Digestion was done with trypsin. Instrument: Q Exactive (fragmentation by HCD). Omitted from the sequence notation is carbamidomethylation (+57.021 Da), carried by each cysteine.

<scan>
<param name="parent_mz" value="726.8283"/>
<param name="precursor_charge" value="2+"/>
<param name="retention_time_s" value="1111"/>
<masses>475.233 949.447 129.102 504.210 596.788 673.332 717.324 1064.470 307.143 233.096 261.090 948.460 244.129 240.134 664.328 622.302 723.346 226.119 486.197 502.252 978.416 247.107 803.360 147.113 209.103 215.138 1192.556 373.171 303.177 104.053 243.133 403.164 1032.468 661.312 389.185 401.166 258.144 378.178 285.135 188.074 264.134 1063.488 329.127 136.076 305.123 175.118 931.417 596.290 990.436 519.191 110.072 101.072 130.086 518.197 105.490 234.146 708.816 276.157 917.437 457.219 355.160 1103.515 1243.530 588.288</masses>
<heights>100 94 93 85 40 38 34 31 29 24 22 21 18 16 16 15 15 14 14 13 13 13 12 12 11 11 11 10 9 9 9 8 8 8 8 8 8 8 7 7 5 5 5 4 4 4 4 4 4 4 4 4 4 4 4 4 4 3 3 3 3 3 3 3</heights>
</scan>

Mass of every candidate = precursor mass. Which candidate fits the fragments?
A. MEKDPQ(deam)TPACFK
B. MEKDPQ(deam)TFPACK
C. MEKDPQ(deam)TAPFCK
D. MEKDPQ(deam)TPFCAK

Candidate B. Count of matched b and y ions: 12 for A, 15 for B, 13 for C and 13 for D.

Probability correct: 0.98
Identified fragments:
* 104.053 = M immonium
* 129.102 = y1-18
* 130.086 = y1-17
* 147.113 = y1
* 233.096 = a2
* 240.134 = EK-18 internal
* 244.129 = KD internal
* 258.144 = EK internal
* 261.090 = b2
* 307.143 = y2
* 329.127 = PAC internal
* 355.160 = EKD-18 internal
* 373.171 = EKD internal
* 378.178 = y3
* 389.185 = b3
* 457.219 = y4-18
* 475.233 = y4
* 486.197 = b4-18
* 504.210 = b4
* 596.788 = y10^2
* 622.302 = y5
* 661.312 = y11^2
* 723.346 = y6
* 949.447 = y8
* 978.416 = b8
* 1064.470 = y9
* 1192.556 = y10